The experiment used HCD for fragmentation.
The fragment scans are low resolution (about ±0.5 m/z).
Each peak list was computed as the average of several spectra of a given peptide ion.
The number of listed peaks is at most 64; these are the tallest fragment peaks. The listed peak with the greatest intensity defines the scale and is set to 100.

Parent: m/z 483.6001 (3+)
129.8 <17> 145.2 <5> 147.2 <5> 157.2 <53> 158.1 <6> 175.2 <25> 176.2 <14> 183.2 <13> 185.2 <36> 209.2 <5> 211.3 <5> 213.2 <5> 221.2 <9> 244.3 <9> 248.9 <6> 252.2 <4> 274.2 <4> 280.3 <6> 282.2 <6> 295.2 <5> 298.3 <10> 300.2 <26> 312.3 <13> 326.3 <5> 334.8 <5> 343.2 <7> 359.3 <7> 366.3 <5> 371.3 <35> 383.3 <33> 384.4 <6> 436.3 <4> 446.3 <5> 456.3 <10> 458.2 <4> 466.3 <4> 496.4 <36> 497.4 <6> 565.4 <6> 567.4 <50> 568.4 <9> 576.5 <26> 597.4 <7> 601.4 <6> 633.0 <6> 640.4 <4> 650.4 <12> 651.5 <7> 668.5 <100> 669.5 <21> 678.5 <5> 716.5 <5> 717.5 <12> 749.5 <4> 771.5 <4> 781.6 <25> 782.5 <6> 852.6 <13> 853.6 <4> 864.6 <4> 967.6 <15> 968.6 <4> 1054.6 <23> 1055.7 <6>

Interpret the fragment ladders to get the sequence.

The 3+ precursor at m/z 483.6001 corresponds to a neutral mass of 1447.778 Da.

Starting from water plus a proton (19.018), the y series reads from the C-terminus:
y1 175.2: +156.2 = R
y2 312.3: +137.1 = H
y3 383.3: +71.0 = A
y4 496.4: +113.1 = L/I
y5 567.4: +71.0 = A
y6 668.5: +101.1 = T
y8 852.6: +184.1 = maybe A + L/I, or P + S; order not shown
y9 967.6: +115.0 = D
y10 1054.6: +87.0 = S
Remaining mass between the last y ion and MH+: 394.2 = residues left unassigned

b series (read from the N-terminus; start 1.007, a proton):
b2 185.2: +184.2 = maybe A + L/I, or P + S; order not shown
b3 298.3: +113.1 = L/I
b(n) 597.4: +299.1 = maybe L/I + W; order not shown

b 298.3 plus y 1054.6 differs from the neutral mass plus two protons by 96.9 = P

These singly charged ions give only part of the sequence: [gap 184.2]LPSD[gap 184.1]TALAHR. Each L may be isoleucine.

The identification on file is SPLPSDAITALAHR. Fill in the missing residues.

SP weighs 184.085, for the gap of 184.2.
AI weighs 184.121, for the gap of 184.1.
Its calculated mass is 1447.778 Da, and the precursor gives 1447.778.

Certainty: 0.99
Matched peaks: 157.2 is a(2) or y(1)-H2O, 175.2 is y(1), 185.2 is b(2), 280.3 is b(3)-H2O, 295.2 is y(2)-NH3, 298.3 is b(3), 312.3 is y(2), 366.3 is y(3)-NH3, 383.3 is y(3), 384.4 is y(3)+i, 496.4 is y(4), 497.4 is y(4)+i, 567.4 is y(5), 568.4 is y(5)+i, 576.5 is y(11)(2+), 597.4 is b(6), 633.0 is y(12)(2+), 650.4 is y(6)-H2O or b(7)-H2O, 668.5 is y(6), 669.5 is y(6)+i, 781.6 is y(7) or b(8), 852.6 is y(8), 853.6 is y(8)+i, 864.6 is b(9)-H2O, 967.6 is y(9), 968.6 is y(9)+i, 1054.6 is y(10), 1055.7 is y(10)+i